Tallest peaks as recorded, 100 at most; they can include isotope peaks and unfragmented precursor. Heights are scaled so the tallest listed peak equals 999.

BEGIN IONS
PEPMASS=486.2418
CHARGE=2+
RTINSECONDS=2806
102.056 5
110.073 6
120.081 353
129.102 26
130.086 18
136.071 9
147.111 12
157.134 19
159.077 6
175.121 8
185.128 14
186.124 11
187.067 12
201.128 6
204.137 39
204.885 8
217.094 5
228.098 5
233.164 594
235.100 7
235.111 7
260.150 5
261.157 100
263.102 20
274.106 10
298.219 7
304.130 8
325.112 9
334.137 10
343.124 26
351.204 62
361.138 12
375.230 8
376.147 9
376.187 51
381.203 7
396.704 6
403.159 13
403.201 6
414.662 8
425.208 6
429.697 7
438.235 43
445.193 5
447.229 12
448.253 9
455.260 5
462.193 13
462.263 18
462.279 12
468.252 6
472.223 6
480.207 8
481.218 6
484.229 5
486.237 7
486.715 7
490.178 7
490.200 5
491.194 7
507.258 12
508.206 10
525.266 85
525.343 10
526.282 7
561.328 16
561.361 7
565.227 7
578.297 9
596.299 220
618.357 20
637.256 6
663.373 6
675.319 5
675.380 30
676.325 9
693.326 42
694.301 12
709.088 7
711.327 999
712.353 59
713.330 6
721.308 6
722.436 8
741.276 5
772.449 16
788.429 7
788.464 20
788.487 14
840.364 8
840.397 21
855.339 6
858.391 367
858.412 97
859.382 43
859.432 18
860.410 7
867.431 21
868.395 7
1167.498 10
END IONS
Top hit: LFDASSFGK, probability 0.99
Theoretical neutral mass: 970.4760 Da
Precursor error: -7.1 ppm
Matched intensity: 78%
Bonds covered: 8 of 8
Precursor neutral mass: 970.469 Da
Peak identities:
* 711.327 = y7
* 233.164 = a2
* 858.391 = y8
* 120.081 = F immonium
* 596.299 = y6
* 261.157 = b2
* 525.266 = y5
* 351.204 = y3
* 376.187 = b3
* 438.235 = y4
* 693.326 = y7-H2O
* 204.137 = y2
* 129.102 = y1-H2O
* 840.397 = y8-H2O
* 263.102 = internal FD
* 130.086 = y1-NH3
* 694.301 = y7-NH3
* 147.111 = y1
* 447.229 = b4
* 507.258 = y5-H2O
* 186.124 = y2-H2O
* 274.106 = internal DAS
* 334.137 = internal FDA
* 578.297 = y6-H2O
* 429.697 = y8 2+
* 159.077 = internal AS

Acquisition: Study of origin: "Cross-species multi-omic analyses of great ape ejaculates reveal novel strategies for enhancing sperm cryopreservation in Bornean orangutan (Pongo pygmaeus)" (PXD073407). The study's record names Pan troglodytes and Pongo pygmaeus. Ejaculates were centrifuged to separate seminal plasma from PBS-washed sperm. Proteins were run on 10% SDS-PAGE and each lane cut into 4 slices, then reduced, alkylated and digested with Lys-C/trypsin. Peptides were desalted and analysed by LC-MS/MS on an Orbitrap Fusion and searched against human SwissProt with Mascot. Sample details: material: sperm cells. Digestion: trypsin. Measured on Orbitrap Fusion.